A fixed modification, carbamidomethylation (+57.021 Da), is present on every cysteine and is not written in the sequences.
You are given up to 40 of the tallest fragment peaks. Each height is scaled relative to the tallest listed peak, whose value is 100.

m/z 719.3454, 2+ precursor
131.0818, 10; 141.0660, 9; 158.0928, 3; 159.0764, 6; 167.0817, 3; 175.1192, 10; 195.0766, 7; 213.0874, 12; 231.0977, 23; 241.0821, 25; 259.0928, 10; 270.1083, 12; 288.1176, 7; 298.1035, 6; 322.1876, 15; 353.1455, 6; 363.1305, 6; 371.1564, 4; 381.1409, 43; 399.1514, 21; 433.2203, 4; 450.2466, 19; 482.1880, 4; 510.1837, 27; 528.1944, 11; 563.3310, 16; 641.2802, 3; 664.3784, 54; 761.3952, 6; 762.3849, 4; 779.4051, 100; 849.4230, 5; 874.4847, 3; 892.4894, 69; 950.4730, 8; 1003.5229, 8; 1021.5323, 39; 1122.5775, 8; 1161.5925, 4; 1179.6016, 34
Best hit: EEGTEIDTLQFR
Est. probability: 99%
Modifications: none | Elemental formula: C61H96N16O24 | Bond coverage: 10 of 11 | Protein: DNA-directed RNA polymerases I and III subunit RPAC1 (POLR1C, O15160) | Protein's organism: Homo sapiens | Observed mass: 1436.676 Da | Residues whose order the peaks leave open: none
Ions assigned: {"175.12": "y1", "322.19": "y2", "450.25": "y3", "563.33": "y4", "664.38": "y5", "779.41": "y6", "892.49": "y7", "1021.53": "y8", "1122.58": "y9", "1179.60": "y10", "259.09": "b2", "158.09": "y1-NH3", "433.22": "y3-NH3", "761.40": "y6-H2O", "762.38": "y6-NH3", "874.48": "y7-H2O", "1003.52": "y8-H2O", "1161.59": "y10-H2O", "241.08": "b2-H2O", "298.10": "b3-H2O", "399.15": "b4-H2O", "528.19": "b5-H2O", "641.28": "b6-H2O", "231.10": "a2", "288.12": "a3", "131.08": "internal GT-CO", "141.07": "internal GT-H2O", "159.08": "internal GT"}

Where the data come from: The sample comes from Homo sapiens. Note that fragmentation was by HCD.